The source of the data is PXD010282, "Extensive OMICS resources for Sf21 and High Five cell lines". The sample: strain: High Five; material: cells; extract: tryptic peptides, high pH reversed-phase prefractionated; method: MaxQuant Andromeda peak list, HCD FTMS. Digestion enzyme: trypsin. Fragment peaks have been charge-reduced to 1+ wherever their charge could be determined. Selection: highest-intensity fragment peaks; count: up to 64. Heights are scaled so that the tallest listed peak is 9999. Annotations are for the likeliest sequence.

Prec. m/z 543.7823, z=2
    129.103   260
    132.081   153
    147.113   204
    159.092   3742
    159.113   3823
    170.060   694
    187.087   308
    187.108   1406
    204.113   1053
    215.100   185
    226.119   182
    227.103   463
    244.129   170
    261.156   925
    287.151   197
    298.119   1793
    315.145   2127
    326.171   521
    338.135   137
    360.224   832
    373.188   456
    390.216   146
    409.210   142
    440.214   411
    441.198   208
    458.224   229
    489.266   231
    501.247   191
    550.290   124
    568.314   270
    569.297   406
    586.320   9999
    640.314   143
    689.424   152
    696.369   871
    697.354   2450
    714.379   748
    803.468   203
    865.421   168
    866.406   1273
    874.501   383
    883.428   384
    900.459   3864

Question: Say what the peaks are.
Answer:
586.320 y5
900.459 y7
159.113 a2
159.092 Imm-W
697.354 y6-NH3
315.145 internal WQ
187.108 b2
261.156 y2
696.369 y6-H2O
360.224 y3
714.379 y6
326.171 internal PEV
227.103 internal PE
373.188 b3
440.214 internal PEVN
569.297 y5-NH3
883.428 y7-NH3
568.314 y5-H2O
129.103 y1-H2O
489.266 y4
147.113 y1
287.151 internal WQ-CO
501.247 b4
226.119 internal QP
244.129 y2-NH3

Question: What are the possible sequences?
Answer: SVWQPEVNK
Confidence in the match: confident

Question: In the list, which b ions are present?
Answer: b2, b3 and b4.

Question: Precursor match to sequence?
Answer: The calculated m/z comes out at 543.7826, for an error of -0.5 ppm.